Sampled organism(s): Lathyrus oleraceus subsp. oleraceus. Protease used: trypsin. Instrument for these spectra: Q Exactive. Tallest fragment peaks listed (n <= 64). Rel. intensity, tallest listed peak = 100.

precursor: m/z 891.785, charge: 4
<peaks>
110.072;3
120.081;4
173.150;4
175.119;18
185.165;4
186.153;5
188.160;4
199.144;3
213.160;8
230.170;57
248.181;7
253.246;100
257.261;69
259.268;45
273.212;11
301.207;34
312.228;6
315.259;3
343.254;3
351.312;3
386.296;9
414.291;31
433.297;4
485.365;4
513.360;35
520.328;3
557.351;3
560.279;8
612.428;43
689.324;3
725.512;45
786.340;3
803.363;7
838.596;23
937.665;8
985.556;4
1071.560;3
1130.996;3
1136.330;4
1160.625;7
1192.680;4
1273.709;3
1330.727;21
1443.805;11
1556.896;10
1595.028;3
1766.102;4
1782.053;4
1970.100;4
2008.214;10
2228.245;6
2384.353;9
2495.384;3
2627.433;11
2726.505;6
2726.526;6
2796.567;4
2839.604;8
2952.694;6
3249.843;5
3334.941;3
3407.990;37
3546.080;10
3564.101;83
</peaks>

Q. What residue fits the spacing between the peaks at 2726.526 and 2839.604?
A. The interval measures 113.078 and matches leucine or isoleucine (L/I), residue mass 113.084.

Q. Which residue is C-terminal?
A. Arginine [R].

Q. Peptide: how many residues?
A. The peptide has 26 residues.

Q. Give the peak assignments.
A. 175.119 (y1) | 185.165 (int. IV-CO) | 199.144 (int. VV) | 213.160 (int. IV) | 230.170 (intact tag) | 273.212 (a1) | 301.207 (b1) | 312.228 (int. IVV) | 386.296 (a2) | 414.291 (b2) | 485.365 (a3) | 513.360 (b3) | 560.279 (y4) | 612.428 (b4) | 689.324 (y5) | 725.512 (b5) | 786.340 (y6-NH3) | 803.363 (y6) | 838.596 (b6) | 937.665 (b7) | 1160.625 (y7) | 1192.680 (y17^2+) | 1273.709 (y8) | 1330.727 (y9) | 1443.805 (y10) | 1556.896 (y11) | 1595.028 (b11) | 1766.102 (b13) | 1970.100 (y15) | 2008.214 (b15) | 2384.353 (y17) | 2495.384 (y18-H2O) | 2627.433 (y19) | 2726.526 (y20) | 2839.604 (y21) | 2952.694 (y22) | 3564.101 (prec)

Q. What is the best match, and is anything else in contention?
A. [TMT6plex]-AIVVLLVNEGK[TMT6plex]GNLELLGLK[TMT6plex]NEQQER
P(correct): 99%

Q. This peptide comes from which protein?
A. Convicilin (CVCA, P13915, Pisum sativum), residues 424 to 449 (not unique: other genes encoding it, 3).